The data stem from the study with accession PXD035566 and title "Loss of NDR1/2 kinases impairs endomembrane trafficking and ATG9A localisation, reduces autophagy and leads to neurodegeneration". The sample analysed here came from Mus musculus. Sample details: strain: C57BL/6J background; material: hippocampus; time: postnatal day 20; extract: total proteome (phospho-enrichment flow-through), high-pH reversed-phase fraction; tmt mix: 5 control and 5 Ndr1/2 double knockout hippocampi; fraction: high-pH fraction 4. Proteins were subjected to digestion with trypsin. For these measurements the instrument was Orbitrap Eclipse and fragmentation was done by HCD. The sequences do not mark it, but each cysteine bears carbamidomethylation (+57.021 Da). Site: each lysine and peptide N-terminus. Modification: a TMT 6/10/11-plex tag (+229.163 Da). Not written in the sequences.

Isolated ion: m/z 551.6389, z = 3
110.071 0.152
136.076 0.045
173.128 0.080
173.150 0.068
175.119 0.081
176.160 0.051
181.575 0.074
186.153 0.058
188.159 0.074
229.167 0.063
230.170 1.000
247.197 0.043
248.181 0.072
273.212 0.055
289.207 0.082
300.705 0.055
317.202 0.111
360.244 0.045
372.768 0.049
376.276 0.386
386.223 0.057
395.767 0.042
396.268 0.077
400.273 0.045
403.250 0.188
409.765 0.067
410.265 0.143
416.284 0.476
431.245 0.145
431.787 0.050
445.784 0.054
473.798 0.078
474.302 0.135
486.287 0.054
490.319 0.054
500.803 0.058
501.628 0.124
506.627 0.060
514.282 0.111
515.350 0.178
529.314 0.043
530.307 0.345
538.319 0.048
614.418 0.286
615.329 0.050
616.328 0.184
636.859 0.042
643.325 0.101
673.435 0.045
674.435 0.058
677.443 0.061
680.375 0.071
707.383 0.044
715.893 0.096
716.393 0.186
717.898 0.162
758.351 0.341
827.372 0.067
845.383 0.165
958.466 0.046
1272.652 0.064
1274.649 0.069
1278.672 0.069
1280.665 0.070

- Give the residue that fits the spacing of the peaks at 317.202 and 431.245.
  Observed 114.043, residue mass 114.043, matched to asparagine (N).

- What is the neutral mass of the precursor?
  1651.895 Da, where the mass equals 3 times (m/z − 1.00728).

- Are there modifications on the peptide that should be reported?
  Yes. Modification list: oxidation on M3.

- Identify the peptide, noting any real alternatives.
    SNM(ox)EDSIVRK (high, 99%)

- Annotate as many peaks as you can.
  whole tag at 230.170; a1 at 289.207; b1 at 317.202; y4(2+) at 372.768; y1 at 376.276; a2 at 403.250; y5(2+) at 416.284; b2 at 431.245; y6(2+) at 473.798; b3-CH4SO at 514.282; y2-NH3 at 515.350; y7-H2O(2+) at 529.314; p-CH4SO(3+) at 530.307; y7(2+) at 538.319; y3-NH3 at 614.418; b4-CH4SO at 643.325; b5-CH4SO at 758.351; b6-CH4SO at 845.383; b7-CH4SO at 958.466

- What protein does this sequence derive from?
  Cullin-5 (Cul5, Q9D5V5), residues 128 to 137.

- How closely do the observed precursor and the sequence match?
  The calculated m/z is 551.6396, so the error is -1.2 ppm.

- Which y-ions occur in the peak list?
  y1, y4, y5, y6 and y7.